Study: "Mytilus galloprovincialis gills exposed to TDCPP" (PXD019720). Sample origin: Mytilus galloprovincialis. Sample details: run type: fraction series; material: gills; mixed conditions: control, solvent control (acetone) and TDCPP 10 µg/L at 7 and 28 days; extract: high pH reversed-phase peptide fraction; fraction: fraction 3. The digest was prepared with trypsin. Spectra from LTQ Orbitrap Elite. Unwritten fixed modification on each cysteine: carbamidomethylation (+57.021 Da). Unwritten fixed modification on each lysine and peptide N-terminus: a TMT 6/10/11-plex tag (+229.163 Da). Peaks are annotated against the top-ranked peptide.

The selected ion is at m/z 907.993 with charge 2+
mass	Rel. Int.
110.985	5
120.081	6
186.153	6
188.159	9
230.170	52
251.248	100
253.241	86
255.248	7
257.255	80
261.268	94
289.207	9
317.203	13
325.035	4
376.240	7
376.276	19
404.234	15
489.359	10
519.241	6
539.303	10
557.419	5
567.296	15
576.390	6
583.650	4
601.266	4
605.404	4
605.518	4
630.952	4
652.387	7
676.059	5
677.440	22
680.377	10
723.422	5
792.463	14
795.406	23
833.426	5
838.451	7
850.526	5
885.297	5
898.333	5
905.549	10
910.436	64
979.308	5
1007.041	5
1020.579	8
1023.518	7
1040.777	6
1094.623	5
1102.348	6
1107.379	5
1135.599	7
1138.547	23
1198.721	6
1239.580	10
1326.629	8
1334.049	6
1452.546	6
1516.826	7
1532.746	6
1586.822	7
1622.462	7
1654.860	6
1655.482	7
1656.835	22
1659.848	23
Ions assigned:
mz,ion
376.276,y1 +K
489.359,y2 +L
576.390,y3 +S
677.440,y4 +T
792.463,y5 +D
905.549,y6 +I
1020.579,y7 +D
1135.599,y8 +D
317.203,b1 +S
404.234,b2 +S
567.296,b3 +Y
680.377,b4 +L
795.406,b5 +D
910.436,b6 +D
1023.518,b7 +I
1138.547,b8 +D
1239.580,b9 +T
1326.629,b10 +S
289.207,a1
376.240,a2
539.303,a3
652.387,a4
230.170,cleaved tag
Peptide: SSYLDDIDTSLK 99%
Mods: only the fixed ones
Theoretical neutral mass: 1813.9715 Da
Share of listed intensity explained: 38%
Bonds covered: 11 of 11
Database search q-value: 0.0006
Protein: Fused (MGAL_10B022898, A0A8B6E5F5)
Position in protein: 1249-1260
Protein's organism: Mytilus galloprovincialis
Neutral mass: 1813.971 Da
Order taken from the database: none